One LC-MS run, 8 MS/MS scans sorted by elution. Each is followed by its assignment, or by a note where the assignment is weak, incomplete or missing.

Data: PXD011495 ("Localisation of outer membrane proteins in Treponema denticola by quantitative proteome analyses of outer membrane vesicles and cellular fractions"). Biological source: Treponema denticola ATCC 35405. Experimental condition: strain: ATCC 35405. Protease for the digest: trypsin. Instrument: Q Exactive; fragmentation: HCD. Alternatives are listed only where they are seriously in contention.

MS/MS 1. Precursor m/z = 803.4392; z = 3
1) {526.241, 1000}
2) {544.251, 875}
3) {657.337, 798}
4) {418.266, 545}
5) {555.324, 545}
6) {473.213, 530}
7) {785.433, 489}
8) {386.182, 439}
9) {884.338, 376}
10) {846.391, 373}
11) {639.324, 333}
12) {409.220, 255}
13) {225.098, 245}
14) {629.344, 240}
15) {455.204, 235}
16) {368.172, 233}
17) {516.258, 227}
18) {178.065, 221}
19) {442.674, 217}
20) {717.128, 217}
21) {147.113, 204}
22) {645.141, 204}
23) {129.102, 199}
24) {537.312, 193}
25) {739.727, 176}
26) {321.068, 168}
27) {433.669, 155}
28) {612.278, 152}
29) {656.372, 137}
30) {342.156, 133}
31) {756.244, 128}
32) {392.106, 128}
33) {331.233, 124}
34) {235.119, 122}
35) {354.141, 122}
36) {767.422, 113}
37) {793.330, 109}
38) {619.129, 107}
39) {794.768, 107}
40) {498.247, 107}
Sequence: unknown

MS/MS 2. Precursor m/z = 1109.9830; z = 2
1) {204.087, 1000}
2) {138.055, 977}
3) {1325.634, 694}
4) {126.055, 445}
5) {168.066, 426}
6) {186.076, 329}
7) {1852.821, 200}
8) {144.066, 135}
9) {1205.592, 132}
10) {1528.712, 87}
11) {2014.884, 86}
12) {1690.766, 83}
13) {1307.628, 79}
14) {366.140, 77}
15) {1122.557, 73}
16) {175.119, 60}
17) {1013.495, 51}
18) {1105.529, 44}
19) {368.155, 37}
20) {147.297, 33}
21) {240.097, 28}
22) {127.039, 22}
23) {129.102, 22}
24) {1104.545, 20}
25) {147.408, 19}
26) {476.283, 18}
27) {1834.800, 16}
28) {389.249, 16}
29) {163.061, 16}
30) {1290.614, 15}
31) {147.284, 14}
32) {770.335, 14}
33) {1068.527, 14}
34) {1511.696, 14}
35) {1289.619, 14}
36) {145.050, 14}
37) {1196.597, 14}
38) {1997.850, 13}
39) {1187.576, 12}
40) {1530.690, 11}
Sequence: unassigned

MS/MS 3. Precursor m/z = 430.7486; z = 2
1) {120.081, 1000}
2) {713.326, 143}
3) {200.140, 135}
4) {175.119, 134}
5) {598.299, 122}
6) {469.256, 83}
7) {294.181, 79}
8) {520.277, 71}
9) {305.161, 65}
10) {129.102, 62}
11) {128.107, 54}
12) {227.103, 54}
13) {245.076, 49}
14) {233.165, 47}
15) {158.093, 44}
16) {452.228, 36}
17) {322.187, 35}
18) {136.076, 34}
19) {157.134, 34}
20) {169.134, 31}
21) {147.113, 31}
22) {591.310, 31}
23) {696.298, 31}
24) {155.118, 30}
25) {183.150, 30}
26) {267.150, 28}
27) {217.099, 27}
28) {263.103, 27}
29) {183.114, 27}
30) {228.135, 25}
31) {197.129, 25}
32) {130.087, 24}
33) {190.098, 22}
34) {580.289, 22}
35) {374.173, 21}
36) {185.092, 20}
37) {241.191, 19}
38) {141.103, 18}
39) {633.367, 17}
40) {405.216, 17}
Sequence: NIIPEFK (0.50)
Assignments:
1) {120.081, 1000} [F immonium]
2) {713.326, 143} [n/a]
3) {200.140, 135} [a2]
4) {175.119, 134} [n/a]
5) {598.299, 122} [n/a]
6) {469.256, 83} [n/a]
7) {294.181, 79} [y2]
8) {520.277, 71} [y4]
9) {305.161, 65} [n/a]
10) {129.102, 62} [y1-H2O]
11) {128.107, 54} [n/a]
12) {227.103, 54} [internal PE]
13) {245.076, 49} [n/a]
14) {233.165, 47} [n/a]
15) {158.093, 44} [n/a]
16) {452.228, 36} [n/a]
17) {322.187, 35} [n/a]
18) {136.076, 34} [n/a]
19) {157.134, 34} [n/a]
20) {169.134, 31} [n/a]
21) {147.113, 31} [y1]
22) {591.310, 31} [n/a]
23) {696.298, 31} [n/a]
24) {155.118, 30} [n/a]
25) {183.150, 30} [n/a]
26) {267.150, 28} [n/a]
27) {217.099, 27} [n/a]
28) {263.103, 27} [n/a]
29) {183.114, 27} [n/a]
30) {228.135, 25} [b2]
31) {197.129, 25} [n/a]
32) {130.087, 24} [y1-NH3]
33) {190.098, 22} [n/a]
34) {580.289, 22} [n/a]
35) {374.173, 21} [internal PEF]
36) {185.092, 20} [n/a]
37) {241.191, 19} [n/a]
38) {141.103, 18} [n/a]
39) {633.367, 17} [y5]
40) {405.216, 17} [y3-H2O]

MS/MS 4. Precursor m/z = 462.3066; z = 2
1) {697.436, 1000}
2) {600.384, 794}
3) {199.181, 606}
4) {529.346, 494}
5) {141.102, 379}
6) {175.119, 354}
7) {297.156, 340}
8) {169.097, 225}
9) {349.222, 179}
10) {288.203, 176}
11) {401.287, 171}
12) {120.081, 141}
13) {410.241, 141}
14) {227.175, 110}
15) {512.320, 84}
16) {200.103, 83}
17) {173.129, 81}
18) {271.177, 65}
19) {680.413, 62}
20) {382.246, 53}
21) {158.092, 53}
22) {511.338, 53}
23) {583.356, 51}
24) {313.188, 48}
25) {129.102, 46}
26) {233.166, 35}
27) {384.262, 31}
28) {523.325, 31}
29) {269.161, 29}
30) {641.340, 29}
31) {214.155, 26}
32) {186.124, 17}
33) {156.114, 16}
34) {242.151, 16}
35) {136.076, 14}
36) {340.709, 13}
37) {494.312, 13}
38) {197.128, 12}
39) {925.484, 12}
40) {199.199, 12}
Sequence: LLPAQILR (0.98)
Assignments:
1) {697.436, 1000} [y6]
2) {600.384, 794} [y5]
3) {199.181, 606} [a2]
4) {529.346, 494} [y4]
5) {141.102, 379} [internal PA-CO]
6) {175.119, 354} [y1]
7) {297.156, 340} [internal PAQ]
8) {169.097, 225} [internal PA]
9) {349.222, 179} [y6++]
10) {288.203, 176} [y2]
11) {401.287, 171} [y3]
12) {120.081, 141} [n/a]
13) {410.241, 141} [internal LPAQ]
14) {227.175, 110} [b2]
15) {512.320, 84} [y4-NH3]
16) {200.103, 83} [internal AQ]
17) {173.129, 81} [n/a]
18) {271.177, 65} [y2-NH3]
19) {680.413, 62} [y6-NH3]
20) {382.246, 53} [n/a]
21) {158.092, 53} [y1-NH3]
22) {511.338, 53} [y4-H2O]
23) {583.356, 51} [y5-NH3]
24) {313.188, 48} [internal AQI]
25) {129.102, 46} [n/a]
26) {233.166, 35} [n/a]
27) {384.262, 31} [y3-NH3]
28) {523.325, 31} [b5]
29) {269.161, 29} [n/a]
30) {641.340, 29} [n/a]
31) {214.155, 26} [internal QI-CO]
32) {186.124, 17} [n/a]
33) {156.114, 16} [n/a]
34) {242.151, 16} [internal QI]
35) {136.076, 14} [n/a]
36) {340.709, 13} [y6-NH3++]
37) {494.312, 13} [n/a]
38) {197.128, 12} [n/a]
39) {925.484, 12} [n/a]
40) {199.199, 12} [n/a]

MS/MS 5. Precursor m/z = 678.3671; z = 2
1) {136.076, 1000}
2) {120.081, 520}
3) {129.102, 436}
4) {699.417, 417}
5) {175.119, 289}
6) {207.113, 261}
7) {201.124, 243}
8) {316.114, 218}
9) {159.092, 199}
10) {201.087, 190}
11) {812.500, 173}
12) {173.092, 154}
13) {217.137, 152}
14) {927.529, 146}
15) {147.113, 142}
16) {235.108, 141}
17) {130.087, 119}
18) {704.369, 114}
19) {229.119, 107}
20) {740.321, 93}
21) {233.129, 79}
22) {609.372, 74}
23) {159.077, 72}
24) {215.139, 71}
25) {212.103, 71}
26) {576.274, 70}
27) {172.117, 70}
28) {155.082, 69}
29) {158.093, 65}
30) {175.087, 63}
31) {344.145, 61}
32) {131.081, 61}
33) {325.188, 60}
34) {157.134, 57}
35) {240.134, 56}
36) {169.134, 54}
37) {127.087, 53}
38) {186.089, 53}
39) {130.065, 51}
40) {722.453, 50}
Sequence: AEDIDIPNLTVR (0.85)
Assignments:
1) {136.076, 1000} [n/a]
2) {120.081, 520} [n/a]
3) {129.102, 436} [n/a]
4) {699.417, 417} [y6]
5) {175.119, 289} [y1]
6) {207.113, 261} [n/a]
7) {201.124, 243} [n/a]
8) {316.114, 218} [b3]
9) {159.092, 199} [n/a]
10) {201.087, 190} [b2]
11) {812.500, 173} [y7]
12) {173.092, 154} [a2]
13) {217.137, 152} [n/a]
14) {927.529, 146} [y8]
15) {147.113, 142} [n/a]
16) {235.108, 141} [n/a]
17) {130.087, 119} [n/a]
18) {704.369, 114} [n/a]
19) {229.119, 107} [n/a]
20) {740.321, 93} [n/a]
21) {233.129, 79} [n/a]
22) {609.372, 74} [n/a]
23) {159.077, 72} [n/a]
24) {215.139, 71} [n/a]
25) {212.103, 71} [n/a]
26) {576.274, 70} [n/a]
27) {172.117, 70} [n/a]
28) {155.082, 69} [n/a]
29) {158.093, 65} [y1-NH3]
30) {175.087, 63} [n/a]
31) {344.145, 61} [internal DID]
32) {131.081, 61} [n/a]
33) {325.188, 60} [internal IPN]
34) {157.134, 57} [n/a]
35) {240.134, 56} [n/a]
36) {169.134, 54} [n/a]
37) {127.087, 53} [n/a]
38) {186.089, 53} [n/a]
39) {130.065, 51} [n/a]
40) {722.453, 50} [n/a]

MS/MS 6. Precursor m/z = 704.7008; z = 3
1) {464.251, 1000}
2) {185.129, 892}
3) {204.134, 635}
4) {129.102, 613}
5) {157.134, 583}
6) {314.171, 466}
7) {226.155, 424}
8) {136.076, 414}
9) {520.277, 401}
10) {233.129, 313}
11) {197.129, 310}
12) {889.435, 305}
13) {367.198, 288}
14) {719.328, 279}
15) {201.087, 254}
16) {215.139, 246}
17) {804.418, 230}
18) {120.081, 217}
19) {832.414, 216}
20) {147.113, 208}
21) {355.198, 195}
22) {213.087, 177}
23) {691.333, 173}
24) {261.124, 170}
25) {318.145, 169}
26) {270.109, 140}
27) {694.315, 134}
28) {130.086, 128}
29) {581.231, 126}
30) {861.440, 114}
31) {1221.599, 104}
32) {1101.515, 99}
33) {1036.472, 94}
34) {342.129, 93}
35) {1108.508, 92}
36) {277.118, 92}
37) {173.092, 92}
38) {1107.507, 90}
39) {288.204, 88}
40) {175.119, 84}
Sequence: not identified

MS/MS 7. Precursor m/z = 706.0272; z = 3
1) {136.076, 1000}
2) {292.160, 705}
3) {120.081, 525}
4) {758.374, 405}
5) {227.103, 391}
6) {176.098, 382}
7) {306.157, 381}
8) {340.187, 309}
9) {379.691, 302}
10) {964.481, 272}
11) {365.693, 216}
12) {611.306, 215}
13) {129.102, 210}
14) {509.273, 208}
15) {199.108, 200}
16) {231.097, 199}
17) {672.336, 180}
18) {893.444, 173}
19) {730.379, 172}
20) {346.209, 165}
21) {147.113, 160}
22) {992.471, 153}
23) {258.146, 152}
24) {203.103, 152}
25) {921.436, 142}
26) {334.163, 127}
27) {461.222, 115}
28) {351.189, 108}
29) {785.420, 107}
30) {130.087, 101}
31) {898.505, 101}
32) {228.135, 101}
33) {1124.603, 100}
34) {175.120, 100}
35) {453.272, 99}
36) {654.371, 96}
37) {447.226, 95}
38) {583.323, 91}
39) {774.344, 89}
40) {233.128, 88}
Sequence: not identified

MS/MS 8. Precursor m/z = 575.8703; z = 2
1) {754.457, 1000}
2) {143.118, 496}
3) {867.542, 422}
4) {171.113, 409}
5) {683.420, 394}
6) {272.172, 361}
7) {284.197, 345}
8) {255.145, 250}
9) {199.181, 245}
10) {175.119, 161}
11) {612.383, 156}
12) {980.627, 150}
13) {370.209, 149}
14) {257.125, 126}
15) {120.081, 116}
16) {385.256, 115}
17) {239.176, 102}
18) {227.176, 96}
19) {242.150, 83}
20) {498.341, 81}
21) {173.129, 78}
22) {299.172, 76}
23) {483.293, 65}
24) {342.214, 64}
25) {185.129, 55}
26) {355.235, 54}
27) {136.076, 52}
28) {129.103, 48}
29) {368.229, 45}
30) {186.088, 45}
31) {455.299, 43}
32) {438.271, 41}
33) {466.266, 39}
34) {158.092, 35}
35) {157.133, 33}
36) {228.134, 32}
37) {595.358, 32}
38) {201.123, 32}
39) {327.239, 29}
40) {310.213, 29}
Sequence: unidentified